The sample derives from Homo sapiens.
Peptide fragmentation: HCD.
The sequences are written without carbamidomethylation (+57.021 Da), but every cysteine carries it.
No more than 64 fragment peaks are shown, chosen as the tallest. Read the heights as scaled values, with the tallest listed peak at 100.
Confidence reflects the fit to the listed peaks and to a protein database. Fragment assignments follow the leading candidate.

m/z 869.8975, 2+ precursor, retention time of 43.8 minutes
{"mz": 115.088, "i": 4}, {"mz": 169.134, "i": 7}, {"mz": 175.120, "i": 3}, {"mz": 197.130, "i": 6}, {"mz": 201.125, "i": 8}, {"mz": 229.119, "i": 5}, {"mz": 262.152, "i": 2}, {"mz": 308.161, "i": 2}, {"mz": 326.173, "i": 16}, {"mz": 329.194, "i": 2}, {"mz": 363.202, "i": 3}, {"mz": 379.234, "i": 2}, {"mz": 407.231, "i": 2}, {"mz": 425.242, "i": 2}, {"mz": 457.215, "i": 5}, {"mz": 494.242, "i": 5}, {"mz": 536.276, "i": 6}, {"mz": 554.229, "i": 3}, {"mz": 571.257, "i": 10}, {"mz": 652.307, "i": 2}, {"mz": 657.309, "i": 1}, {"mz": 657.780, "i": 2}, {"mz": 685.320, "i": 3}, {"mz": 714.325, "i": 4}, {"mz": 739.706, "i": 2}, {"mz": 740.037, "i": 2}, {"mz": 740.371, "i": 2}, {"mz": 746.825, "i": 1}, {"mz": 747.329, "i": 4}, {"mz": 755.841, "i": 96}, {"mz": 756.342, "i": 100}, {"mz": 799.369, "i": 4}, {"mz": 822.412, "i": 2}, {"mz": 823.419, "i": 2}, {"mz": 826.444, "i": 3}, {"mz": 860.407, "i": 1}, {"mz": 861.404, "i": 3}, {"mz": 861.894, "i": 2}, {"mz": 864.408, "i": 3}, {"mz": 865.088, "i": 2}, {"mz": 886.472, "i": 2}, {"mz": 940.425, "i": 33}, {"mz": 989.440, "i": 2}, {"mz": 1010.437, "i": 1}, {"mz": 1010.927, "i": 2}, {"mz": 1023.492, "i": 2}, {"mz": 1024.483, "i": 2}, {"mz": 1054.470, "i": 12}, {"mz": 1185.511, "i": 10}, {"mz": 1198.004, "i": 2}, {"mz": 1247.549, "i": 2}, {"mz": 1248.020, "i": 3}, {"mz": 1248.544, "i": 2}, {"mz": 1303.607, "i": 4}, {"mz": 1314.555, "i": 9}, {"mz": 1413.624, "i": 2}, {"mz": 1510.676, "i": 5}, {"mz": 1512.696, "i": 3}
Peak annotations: 175.120 = y1+ +R, 262.152 = y2+ +S, 363.202 = y3+ +T, 494.242 = y4+ +M, 657.309 = y5+ +Y, 714.325 = y6+ +G, 940.425 = y8+ +PE, 1054.470 = y9+ +N, 1185.511 = y10+ +M, 1314.555 = y11+ +E, 657.780 = y11++, 1413.624 = y12+ +V, 1510.676 = y13+ +P, 755.841 = y13++, 229.119 = b2+ +EV, 326.173 = b3+ +P, 425.242 = b4+ +V, 799.369 = b7+ +EMN, 747.329 = y13-NH3++, 308.161 = b3-H2O+, 407.231 = b4-H2O+, 536.276 = b5-H2O+, 201.125 = a2+, 169.134 = internal-VP-CO, 197.130 = internal-VP, 457.215 = internal-PVEM, 571.257 = internal-PVEMN, 756.342 = y13++ isotope
Plausible peptides:
1. EVPVEMNPEGYMTSR: 0.99
Calculated mass: 1737.7702 Da
Mass error: +5.9 ppm
Explained intensity: 85%
Bond coverage: 12 of 14
Order not shown by the fragments: E1-V2, P8-E9